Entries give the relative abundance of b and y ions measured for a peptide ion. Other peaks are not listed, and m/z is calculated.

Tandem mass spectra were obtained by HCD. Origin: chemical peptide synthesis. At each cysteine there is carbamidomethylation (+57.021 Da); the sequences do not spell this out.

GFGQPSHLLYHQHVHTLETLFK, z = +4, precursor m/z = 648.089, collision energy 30
```
734.060: I = 100 y18³⁺
795.754: I = 40 y20³⁺
205.097: I = 35 b2
883.473: I = 23 y14²⁺
940.015: I = 21 y15²⁺
1100.587: I = 18 y18²⁺
672.699: I = 15 y16³⁺
826.931: I = 15 y13²⁺
988.546: I = 14 y8
147.113: I = 13 y1
294.181: I = 12 y2
851.487: I = 11 y7
745.399: I = 10 y12²⁺
1008.544: I = 10 y16²⁺
262.119: I = 9 b3
390.177: I = 8 b4
750.440: I = 8 y6
508.313: I = 7 y4
612.840: I = 7 y10²⁺
701.709: I = 6 y17³⁺
494.777: I = 5 y8²⁺
1052.060: I = 3 y17²⁺
1087.615: I = 3 y9
937.489: I = 2 b9
```

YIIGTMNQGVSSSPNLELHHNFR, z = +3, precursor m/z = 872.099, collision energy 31
```
277.155: I = 100 b2
847.424: I = 67 y15²⁺
573.289: I = 53 y4
769.379: I = 45 y13²⁺
710.348: I = 45 y5
638.831: I = 44 y10²⁺
1113.029: I = 44 y20²⁺
968.475: I = 37 y17²⁺
1276.655: I = 36 y10
1169.572: I = 29 y21²⁺
823.432: I = 29 y6
175.119: I = 29 y1
436.230: I = 23 y3
1537.751: I = 21 y13
952.475: I = 20 y7
725.863: I = 16 y12²⁺
1033.995: I = 16 y18²⁺
911.453: I = 14 y16²⁺
682.347: I = 14 y11²⁺
818.913: I = 13 y14²⁺
1084.519: I = 13 y19²⁺
322.187: I = 12 y2
1363.687: I = 12 y11
1450.719: I = 9 y12
1065.559: I = 7 y8
355.678: I = 6 y5²⁺
447.260: I = 6 b4
1693.840: I = 6 y15
412.220: I = 6 y6²⁺
390.239: I = 6 b3
1179.602: I = 5 y9
590.305: I = 4 y9²⁺
679.348: I = 4 b6
```

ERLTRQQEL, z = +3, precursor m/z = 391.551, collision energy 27
```
456.754: I = 100 b7²⁺
521.275: I = 99 b8²⁺
392.725: I = 35 b6²⁺
132.102: I = 34 y1
328.696: I = 16 b5²⁺
286.151: I = 3 b2
399.235: I = 3 b3
517.262: I = 3 y4
500.283: I = 3 b4
```

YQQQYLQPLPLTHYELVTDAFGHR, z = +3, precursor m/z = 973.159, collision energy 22
```
983.513: I = 100 y17²⁺
292.129: I = 33 b2
952.452: I = 32 b7
878.444: I = 29 y15²⁺
1104.084: I = 25 y19²⁺
824.394: I = 22 b6
711.310: I = 19 b5
420.188: I = 19 b3
548.246: I = 18 b4
1185.616: I = 17 y20²⁺
1047.542: I = 12 y18²⁺
587.305: I = 8 y5
803.379: I = 8 y7
1162.589: I = 6 b9
902.448: I = 6 y8
1313.674: I = 6 y22²⁺
1249.645: I = 5 y21²⁺
1015.532: I = 4 y9
773.376: I = 4 y13²⁺
1307.638: I = 3 y11
175.119: I = 3 y1
1144.575: I = 3 y10
702.332: I = 3 y6
934.986: I = 3 y16²⁺
369.199: I = 3 y3
951.973: I = 2 b15²⁺
722.852: I = 2 y12²⁺
1444.697: I = 2 y12
1008.515: I = 2 b16²⁺
1166.086: I = 1 b19²⁺
```